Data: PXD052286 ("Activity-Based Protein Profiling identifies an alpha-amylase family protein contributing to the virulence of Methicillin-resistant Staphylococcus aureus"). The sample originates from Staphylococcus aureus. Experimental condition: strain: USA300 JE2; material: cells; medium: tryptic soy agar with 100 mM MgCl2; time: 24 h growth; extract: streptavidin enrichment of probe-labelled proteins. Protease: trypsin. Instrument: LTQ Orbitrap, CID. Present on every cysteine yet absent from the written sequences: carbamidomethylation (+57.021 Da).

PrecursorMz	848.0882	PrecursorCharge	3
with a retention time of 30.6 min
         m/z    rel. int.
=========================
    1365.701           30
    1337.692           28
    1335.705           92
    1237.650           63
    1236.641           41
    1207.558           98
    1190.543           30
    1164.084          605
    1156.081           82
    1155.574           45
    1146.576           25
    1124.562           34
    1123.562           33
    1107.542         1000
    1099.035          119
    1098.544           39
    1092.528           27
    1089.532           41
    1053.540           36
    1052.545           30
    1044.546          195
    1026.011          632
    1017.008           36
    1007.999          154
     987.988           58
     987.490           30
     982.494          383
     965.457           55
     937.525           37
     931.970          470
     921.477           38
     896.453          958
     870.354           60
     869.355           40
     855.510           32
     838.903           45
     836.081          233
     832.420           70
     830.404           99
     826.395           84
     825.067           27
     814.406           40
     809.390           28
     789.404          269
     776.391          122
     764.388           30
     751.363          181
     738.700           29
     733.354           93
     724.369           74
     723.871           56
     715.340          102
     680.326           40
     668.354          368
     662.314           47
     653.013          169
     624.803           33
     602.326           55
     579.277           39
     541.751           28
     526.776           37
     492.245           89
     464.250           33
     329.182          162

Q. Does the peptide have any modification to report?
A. Negative.

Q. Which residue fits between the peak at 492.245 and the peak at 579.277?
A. The spacing of 87.032 matches serine (S), whose residue mass is 87.032.

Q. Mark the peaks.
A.
- 329.18: b3
- 464.25: a4
- 492.25: b4
- 526.78: y9 2+
- 579.28: b5
- 602.33: y5
- 662.31: b6-H2O
- 668.35: y12 2+
- 680.33: b6
- 723.87: y13-NH3 2+
- 724.37: y13-NH3 2+ iso1
- 733.35: b7-H2O
- 738.70: y20 3+
- 751.36: b7
- 776.39: y21 3+
- 789.40: y14 2+
- 832.42: b8-H2O
- 896.45: y16 2+
- 931.97: y17 2+
- 937.53: y8
- 965.46: b9
- 982.49: y18 2+
- 1017.01: y19-H2O 2+
- 1026.01: y19 2+
- 1052.55: y9
- 1053.54: y9 iso1
- 1098.54: y20-H2O 2+
- 1099.04: y20-NH3 2+
- 1107.54: y20 2+
- 1155.57: y21-NH3 2+
- 1156.08: y21-NH3 2+ iso1
- 1164.08: y21 2+
- 1207.56: b11
- 1335.71: y12

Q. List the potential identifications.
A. SQIYSTAVDNQPSVDVHVLQGER 99%